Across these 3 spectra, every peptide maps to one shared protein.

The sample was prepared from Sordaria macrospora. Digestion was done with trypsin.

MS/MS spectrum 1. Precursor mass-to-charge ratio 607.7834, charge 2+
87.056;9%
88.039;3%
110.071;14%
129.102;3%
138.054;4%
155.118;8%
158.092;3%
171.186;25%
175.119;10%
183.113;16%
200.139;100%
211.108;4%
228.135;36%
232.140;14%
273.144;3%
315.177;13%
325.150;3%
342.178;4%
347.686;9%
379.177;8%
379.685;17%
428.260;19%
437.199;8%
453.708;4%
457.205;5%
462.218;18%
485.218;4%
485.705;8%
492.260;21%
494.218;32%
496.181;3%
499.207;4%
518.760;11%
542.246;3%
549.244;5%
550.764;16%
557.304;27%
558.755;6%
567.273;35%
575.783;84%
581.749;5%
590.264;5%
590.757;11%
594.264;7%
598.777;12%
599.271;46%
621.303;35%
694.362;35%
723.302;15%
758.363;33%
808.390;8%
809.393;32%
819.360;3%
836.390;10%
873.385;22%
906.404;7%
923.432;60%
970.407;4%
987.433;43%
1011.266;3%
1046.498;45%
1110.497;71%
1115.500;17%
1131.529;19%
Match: NLNDHEIM(ox)GR
Estimated probability: 0.99
Interpreted peaks: 175.119 y1; 232.140 y2; 379.177 y3; 492.260 y4; 621.303 y5; 758.363 y6; 379.685 y6²⁺; 873.385 y7; 437.199 y7²⁺; 987.433 y8; 494.218 y8²⁺; 550.764 y9²⁺; 228.135 b2; 342.178 b3; 457.205 b4; 594.264 b5; 723.302 b6; 836.390 b7; 158.092 y1-NH3; 315.177 y3-CH4SO; 428.260 y4-CH4SO; 557.304 y5-CH4SO; 694.362 y6-CH4SO; 347.686 y6-CH4SO²⁺; 809.393 y7-CH4SO; 923.432 y8-CH4SO; 970.407 y8-NH3; 462.218 y8-CH4SO²⁺; 485.218 y8-H2O²⁺; 485.705 y8-NH3²⁺; 518.760 y9-CH4SO²⁺; 542.246 y9-NH3²⁺; 211.108 b2-NH3; 325.150 b3-NH3; 819.360 b7-NH3; 87.056 a1; 200.139 a2; 808.390 a7; 575.783 prec-CH4SO²⁺; 598.777 prec-H2O²⁺; 599.271 prec-NH3²⁺; 496.181 internal-NDHE; 88.039 D immonium; 110.071 H immonium

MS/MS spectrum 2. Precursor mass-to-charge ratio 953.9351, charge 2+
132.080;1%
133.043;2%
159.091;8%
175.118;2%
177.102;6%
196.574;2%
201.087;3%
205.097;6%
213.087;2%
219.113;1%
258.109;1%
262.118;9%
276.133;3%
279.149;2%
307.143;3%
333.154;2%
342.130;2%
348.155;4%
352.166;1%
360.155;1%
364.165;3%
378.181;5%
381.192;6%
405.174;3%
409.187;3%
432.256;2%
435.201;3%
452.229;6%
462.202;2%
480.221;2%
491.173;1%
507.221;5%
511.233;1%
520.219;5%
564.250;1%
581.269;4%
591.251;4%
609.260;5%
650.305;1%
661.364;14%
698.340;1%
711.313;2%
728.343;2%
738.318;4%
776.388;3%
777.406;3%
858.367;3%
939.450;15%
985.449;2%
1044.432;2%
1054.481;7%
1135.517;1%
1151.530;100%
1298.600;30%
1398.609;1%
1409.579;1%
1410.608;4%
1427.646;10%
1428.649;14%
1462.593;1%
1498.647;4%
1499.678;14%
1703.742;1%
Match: GFGFAEFPDYDSAASAVR
Estimated probability: 0.99
Interpreted peaks: 175.118 y1; 432.256 y4; 661.364 y7; 776.388 y8; 939.450 y9; 1054.481 y10; 1151.530 y11; 1298.600 y12; 1427.646 y13; 205.097 b2; 262.118 b3; 409.187 b4; 480.221 b5; 609.260 b6; 1410.608 y13-NH3; 591.251 b6-H2O; 738.318 b7-H2O; 177.102 a2; 381.192 a4; 452.229 a5; 581.269 a6; 201.087 internal-AE; 213.087 internal-PD; 219.113 internal-FA; 276.133 internal-GFA; 348.155 internal-FAE; 352.166 internal-FGF; 360.155 internal-FPD; 405.174 internal-GFAE; 491.173 internal-PDYD; 1428.649 y13 iso1

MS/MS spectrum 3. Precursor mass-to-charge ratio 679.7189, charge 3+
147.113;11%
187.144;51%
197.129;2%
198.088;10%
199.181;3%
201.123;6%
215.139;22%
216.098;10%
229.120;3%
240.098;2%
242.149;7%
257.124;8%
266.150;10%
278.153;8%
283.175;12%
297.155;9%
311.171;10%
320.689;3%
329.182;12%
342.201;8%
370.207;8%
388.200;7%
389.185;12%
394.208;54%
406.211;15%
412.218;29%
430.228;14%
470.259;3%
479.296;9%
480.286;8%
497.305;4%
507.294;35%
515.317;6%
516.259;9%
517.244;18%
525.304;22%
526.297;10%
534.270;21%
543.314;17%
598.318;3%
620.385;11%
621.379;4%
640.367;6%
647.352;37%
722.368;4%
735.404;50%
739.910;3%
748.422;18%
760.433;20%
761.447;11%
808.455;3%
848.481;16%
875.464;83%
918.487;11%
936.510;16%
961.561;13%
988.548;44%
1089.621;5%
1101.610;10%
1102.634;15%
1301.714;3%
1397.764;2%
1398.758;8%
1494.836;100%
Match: TLNTLPPAQLLDILQQMK
Estimated probability: 0.99
Interpreted peaks: 147.113 y1; 278.153 y2; 406.211 y3; 534.270 y4; 647.352 y5; 760.433 y6; 875.464 y7; 988.548 y8; 1397.764 y12; 1494.836 y13; 215.139 b2; 329.182 b3; 430.228 b4; 543.314 b5; 640.367 b6; 808.455 b8; 936.510 b9; 388.200 y3-H2O; 389.185 y3-NH3; 516.259 y4-H2O; 517.244 y4-NH3; 197.129 b2-H2O; 311.171 b3-H2O; 412.218 b4-H2O; 525.304 b5-H2O; 918.487 b9-H2O; 187.144 a2; 515.317 a5; 198.088 internal-NT-H2O; 201.123 internal-LD-CO; 216.098 internal-NT; 229.120 internal-LD; 242.149 internal-QL; 257.124 internal-QQ; 266.150 internal-PPA; 297.155 internal-PAQ; 342.201 internal-LLD; 370.207 internal-LQQ; 394.208 internal-PPAQ; 470.259 internal-QLLD; 507.294 internal-PPAQL

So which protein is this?
RRM domain-containing protein (SMACR_04589, A0A8S9A271).

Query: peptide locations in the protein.
GFGFAEFPDYDSAASAVR (50-67), NLNDHEIMGR (68-77), TLNTLPPAQLLDILQQMK (149-166).

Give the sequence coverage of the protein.
Coverage = 46/321 residues = 14%.